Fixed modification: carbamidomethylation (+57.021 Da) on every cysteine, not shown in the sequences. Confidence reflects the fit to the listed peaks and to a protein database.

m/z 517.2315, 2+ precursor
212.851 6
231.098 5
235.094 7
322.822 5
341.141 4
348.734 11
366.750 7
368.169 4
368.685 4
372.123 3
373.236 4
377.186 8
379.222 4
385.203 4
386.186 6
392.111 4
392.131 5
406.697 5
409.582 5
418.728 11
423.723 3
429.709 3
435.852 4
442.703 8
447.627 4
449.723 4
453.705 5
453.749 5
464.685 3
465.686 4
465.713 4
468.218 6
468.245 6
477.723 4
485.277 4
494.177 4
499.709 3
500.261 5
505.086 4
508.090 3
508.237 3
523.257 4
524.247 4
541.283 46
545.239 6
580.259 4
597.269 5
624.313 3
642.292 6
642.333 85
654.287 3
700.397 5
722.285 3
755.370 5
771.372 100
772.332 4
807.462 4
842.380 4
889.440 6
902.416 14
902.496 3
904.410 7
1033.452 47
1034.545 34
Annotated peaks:
mz,ion
541.283,y5
642.333,y6 +T
771.372,y7 +Q(deam)
902.416,y8 +M
392.131,b3 +MMQ(deam)
722.285,b7
377.186,y7-H2O++
442.703,y8-H2O++
235.094,a2
1033.452,prec
231.098,internal Q(deam)T
Proposed sequence: MMQ(deam)TGATHR [98%]
Mods: deamidation on Q3
Molecular formula: C40H68N14O14S2
Mass error: +0.3 ppm
Intensity explained: 55%
Bond coverage: 5 of 8
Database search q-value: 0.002
Protein match: Elongation factor 4 (lepA, B8H2Z7)
Position in protein: 230-238
Protein's organism: Caulobacter vibrioides
Residues whose order the peaks leave open: G5-T7, H8-R9

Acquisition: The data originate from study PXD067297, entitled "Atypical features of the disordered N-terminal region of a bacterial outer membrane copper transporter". Taxon: Caulobacter vibrioides NA1000. Experimental condition: strain: NA1000; medium: PYE. The proteins were cleaved with trypsin. The data come from timsTOF Pro.